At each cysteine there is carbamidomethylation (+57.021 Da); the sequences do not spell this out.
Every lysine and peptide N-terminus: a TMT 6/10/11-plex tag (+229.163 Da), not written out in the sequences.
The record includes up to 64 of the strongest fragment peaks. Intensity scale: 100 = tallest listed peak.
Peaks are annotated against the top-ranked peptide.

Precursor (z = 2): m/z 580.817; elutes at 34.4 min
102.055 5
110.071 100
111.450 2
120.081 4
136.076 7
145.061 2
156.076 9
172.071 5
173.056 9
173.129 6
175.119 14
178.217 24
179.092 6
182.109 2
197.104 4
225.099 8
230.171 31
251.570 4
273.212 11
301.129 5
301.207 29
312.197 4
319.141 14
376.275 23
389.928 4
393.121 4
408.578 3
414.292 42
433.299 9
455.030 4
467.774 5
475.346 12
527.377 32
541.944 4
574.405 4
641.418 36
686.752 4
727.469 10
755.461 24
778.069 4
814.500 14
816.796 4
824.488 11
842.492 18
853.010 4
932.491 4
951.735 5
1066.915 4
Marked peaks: imm(H) = 110.071, b2 = 414.292, b4 = 641.418, b3 = 527.377, tag ion = 230.171, b1 = 301.207, b5 = 755.461, b6 = 842.492, a6 = 814.500, y2 = 319.141, b6-H2O = 824.488, a1 = 273.212, a5 = 727.469, int(SH) = 225.099, imm(Y) = 136.076, y2-H2O = 301.129, int(SH-CO) = 197.104
Top candidate: ALLNNSHY (confidence 0.98)
PTMs: only the fixed ones
Elemental formula: C49[13C]4H82N13[15N]O15
Calculated mass: 1159.6189 Da
Cleavages seen: 6 of 7
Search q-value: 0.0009
Protein match: Dihydrolipoyl dehydrogenase, mitochondrial (Dld, O08749)
Protein positions: 90-97
Precursor neutral mass: 1159.619 Da
Residues the ladder does not order: H7-Y8

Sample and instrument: Sample organism: Mus musculus. Conditions of this sample: run type: fraction series; material: tibialis anterior muscle. Proteins were digested with trypsin. Instrument = LTQ Orbitrap Elite; fragmentation = HCD.